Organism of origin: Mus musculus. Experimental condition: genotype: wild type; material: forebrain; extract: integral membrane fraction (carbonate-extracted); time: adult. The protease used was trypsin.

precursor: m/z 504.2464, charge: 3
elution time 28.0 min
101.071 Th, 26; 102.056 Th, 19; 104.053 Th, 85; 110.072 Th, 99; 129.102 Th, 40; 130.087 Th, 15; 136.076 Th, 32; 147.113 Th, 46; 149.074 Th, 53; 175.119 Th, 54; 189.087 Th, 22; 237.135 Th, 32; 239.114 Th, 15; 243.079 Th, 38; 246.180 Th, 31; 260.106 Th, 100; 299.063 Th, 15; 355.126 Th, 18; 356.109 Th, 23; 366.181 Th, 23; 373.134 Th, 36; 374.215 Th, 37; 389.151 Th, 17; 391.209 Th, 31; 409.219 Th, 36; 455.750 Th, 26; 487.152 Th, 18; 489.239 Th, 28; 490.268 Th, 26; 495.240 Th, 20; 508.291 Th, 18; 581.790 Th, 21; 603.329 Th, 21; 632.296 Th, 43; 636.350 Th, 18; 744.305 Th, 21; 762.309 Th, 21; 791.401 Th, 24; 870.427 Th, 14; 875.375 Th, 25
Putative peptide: HVATVQNEEEAQR
Probability correct: 99%
Modifications: none; Chemical formula: C61H99N21O24; Precursor mass error: +0.1 ppm; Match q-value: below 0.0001; Observed mass: 1509.717 Da; Residues whose order the peaks leave open: H1-V2, A3-T4, N7-E8, A11-Q12
Annotated peaks: 110.07 Imm-H, 175.12 y1, 632.30 y5, 374.22 y3, 409.22 b4, 373.13 int(NEE), 237.14 b2, 391.21 b4-H2O, 490.27 b5-H2O, 101.07 Imm-Q, 875.38 y7, 744.31 y6-NH3, 102.06 Imm-E, 355.13 int(NEE-H2O), 508.29 b5, 636.35 b6